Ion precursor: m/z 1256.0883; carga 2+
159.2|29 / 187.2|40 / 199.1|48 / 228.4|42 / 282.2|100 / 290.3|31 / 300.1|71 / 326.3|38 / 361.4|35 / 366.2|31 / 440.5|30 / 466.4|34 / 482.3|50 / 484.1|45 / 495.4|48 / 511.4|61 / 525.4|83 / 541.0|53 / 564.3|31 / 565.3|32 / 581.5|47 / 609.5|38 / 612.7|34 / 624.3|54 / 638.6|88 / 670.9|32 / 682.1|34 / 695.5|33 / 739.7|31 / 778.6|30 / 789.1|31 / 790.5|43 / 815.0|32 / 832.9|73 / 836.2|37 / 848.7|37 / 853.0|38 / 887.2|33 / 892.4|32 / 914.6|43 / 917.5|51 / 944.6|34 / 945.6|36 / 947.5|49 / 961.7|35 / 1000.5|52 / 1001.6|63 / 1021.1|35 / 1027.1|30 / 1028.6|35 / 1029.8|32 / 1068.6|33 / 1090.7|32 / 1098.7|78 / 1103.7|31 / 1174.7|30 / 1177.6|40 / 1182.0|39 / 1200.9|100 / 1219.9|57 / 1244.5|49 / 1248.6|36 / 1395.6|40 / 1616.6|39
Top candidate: LSVQPVTEAEWATVC(cam)AMGGYGER
Confidence: good
Close rivals: n/a
Modifications: carbamidomethylation on C15
Monoisotopic mass: 2510.1570 Da
Explained intensity: 25%
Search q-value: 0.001
Measured neutral mass: 2510.162 Da
Order not shown by the fragments: L1-V3, Q4-P5, T7-A12, T13-V14, C15-M17, G19-Y20, G21-R23
Peak identities:
282.2  b3-H2O
1200.9  y11
638.6  y6
525.4  b5
300.1  b3
624.3  b6
1000.5  y9
581.5  y5
361.4  y3
944.6  y17 2+
159.2  imm. W

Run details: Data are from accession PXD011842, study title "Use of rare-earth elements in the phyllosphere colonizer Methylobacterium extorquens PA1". The sample analysed here came from Methylorubrum extorquens PA1. The sample: strain: PA1; material: bacterial cells. The enzyme used for digestion was trypsin. Fragmentation by HCD; spectra measured on Orbitrap Fusion. Fragment m/z values are accurate only to about 0.5.